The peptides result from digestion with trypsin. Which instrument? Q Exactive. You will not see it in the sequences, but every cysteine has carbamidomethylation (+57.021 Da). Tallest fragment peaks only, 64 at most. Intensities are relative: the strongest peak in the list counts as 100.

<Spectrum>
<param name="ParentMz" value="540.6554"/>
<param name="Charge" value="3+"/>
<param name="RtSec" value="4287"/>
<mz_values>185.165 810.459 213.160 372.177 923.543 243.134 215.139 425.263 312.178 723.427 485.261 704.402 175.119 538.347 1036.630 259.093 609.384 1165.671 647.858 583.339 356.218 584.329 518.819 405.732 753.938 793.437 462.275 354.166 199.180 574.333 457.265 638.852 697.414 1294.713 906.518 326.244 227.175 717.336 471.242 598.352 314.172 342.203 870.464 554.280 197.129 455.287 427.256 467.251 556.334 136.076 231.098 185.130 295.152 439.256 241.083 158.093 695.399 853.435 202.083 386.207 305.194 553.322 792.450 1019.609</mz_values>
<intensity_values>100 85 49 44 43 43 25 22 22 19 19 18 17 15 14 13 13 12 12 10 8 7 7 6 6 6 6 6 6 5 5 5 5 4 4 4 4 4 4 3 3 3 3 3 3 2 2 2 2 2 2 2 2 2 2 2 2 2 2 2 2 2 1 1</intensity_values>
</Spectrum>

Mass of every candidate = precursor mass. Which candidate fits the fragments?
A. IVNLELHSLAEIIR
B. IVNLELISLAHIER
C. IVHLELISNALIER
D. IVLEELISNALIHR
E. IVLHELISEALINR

Candidate D.

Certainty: 0.99
Interpreted peaks: y1 = 175.119, y2 = 312.178, y3 = 425.263, y4 = 538.347, y5 = 609.384, y5^2 = 305.194, y6 = 723.427, y7 = 810.459, y7^2 = 405.732, y8 = 923.543, y8^2 = 462.275, y9 = 1036.630, y9^2 = 518.819, y10 = 1165.671, y10^2 = 583.339, y11 = 1294.713, y11^2 = 647.858, y12^2 = 704.402, y13^2 = 753.938, b2 = 213.160, b3 = 326.244, b4 = 455.287, b5 = 584.329, b6 = 697.414, y1-NH3 = 158.093, y2-NH3 = 295.152, y7-H2O = 792.450, y7-NH3 = 793.437, y8-NH3 = 906.518, y9-NH3 = 1019.609, y10-H2O^2 = 574.333, y11-H2O^2 = 638.852, y12-H2O^2 = 695.399, a2 = 185.165, a5 = 556.334, int(AL) = 185.130, int(LI-CO) = 199.180, int(SN) = 202.083, int(LE-CO) = 215.139, int(LI) = 227.175, int(EE-CO) = 231.098, int(EE-H2O) = 241.083, int(LE) = 243.134, int(EE) = 259.093, int(VLE) = 342.203, int(LEE-H2O) = 354.166, int(ELI) = 356.218, int(LEE) = 372.177, int(ISNA) = 386.207, int(VLEE) = 471.242, int(LEEL) = 485.261